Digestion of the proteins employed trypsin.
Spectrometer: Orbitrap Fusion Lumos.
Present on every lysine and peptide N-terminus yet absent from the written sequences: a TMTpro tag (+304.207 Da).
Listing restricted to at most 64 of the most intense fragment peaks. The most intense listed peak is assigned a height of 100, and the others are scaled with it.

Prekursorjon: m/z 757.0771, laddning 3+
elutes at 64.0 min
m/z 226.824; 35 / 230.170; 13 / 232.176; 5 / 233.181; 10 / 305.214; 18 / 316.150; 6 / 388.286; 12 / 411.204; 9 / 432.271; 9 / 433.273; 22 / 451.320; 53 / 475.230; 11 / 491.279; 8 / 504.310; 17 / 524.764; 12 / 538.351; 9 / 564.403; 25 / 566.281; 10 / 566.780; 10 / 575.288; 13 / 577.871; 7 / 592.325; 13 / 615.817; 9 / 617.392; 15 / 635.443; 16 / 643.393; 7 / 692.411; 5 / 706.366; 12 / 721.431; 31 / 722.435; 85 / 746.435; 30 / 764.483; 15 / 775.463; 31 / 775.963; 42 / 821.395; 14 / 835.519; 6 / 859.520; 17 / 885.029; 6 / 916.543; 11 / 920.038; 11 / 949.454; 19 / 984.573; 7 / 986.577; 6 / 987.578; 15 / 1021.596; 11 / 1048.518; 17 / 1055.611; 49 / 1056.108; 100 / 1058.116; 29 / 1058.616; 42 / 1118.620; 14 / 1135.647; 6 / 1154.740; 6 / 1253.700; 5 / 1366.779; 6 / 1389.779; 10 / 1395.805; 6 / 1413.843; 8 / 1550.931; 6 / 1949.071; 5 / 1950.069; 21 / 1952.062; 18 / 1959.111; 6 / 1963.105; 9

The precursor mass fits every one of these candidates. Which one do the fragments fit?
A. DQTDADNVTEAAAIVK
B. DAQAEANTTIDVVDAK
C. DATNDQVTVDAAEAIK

Pick C, DATNDQVTVDAAEAIK.

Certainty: near certain
Peak identities:
451.320 y1
564.403 y2
949.454 b6
305.214 tag ion
1048.518 b7
635.443 y3
764.483 y4
821.395 b5
592.325 b3
706.366 b4
491.279 b2
835.519 y5